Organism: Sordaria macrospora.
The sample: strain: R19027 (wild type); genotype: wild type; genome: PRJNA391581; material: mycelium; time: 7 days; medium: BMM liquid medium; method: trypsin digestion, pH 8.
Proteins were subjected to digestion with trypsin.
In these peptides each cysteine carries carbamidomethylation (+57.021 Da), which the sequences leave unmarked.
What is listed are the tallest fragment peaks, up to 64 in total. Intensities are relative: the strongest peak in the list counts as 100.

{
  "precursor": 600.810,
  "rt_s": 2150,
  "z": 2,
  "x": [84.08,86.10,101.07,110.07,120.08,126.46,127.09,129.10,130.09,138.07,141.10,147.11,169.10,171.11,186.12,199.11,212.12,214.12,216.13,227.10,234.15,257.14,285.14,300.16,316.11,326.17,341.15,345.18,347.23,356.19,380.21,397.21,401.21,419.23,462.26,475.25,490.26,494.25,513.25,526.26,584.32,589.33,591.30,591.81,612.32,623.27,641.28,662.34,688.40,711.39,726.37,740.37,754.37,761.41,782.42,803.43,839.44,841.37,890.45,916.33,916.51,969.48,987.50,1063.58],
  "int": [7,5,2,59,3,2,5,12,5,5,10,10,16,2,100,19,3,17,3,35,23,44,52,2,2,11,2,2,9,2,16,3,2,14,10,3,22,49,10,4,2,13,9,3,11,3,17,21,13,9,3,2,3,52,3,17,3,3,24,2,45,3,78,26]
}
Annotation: {"y1+ +K": 147.11, "y2+ +S": 234.15, "y3+ +L": 347.23, "y4+ +D": 462.26, "y5+ +E": 591.30, "y6+ +A": 662.34, "y7+ +V": 761.41, "y8+ +E": 890.45, "y9+ +P": 987.50, "y9++": 494.25, "b2+ +NV": 214.12, "y1-H2O+": 129.10, "y1-NH3+": 130.09, "y2-H2O+": 216.13, "a2+": 186.12, "VA internal": 171.11, "PE-CO internal": 199.11, "PE internal": 227.10, "EVA internal": 300.16, "AED internal": 316.11, "VPE internal": 326.17, "PEVAE internal": 526.26, "PEVAED internal": 641.28, "K-NH3 immonium": 84.08, "L/I immonium": 86.10}
Rank 1: NVPEVAEDLSK
Confidence in the match: 99%
Elemental formula: C51H85N13O20
Theoretical neutral mass: 1199.6034 Da
Bond coverage: 9 of 10
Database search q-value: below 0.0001
From protein: Involucrin repeat protein (SMACR_04816, A0A8S8ZXQ8)
Location: 3947-3957
Neutral mass: 1199.605 Da
Residues whose order the peaks leave open: N1-V2
Likely co-fragmented peptide: HFLDVVAGQSK, 2+, precursor 600.82. Ions: b2+ 285.14, y4+ 419.23, y5+ 490.26, b4+ 513.25, y6+ 589.33, b5+ 612.32, y7+ 688.40, b6+ 711.39, b7+ 782.42, y8+ 803.43, b8+ 839.44, y9+ 916.51, y10+ 1063.58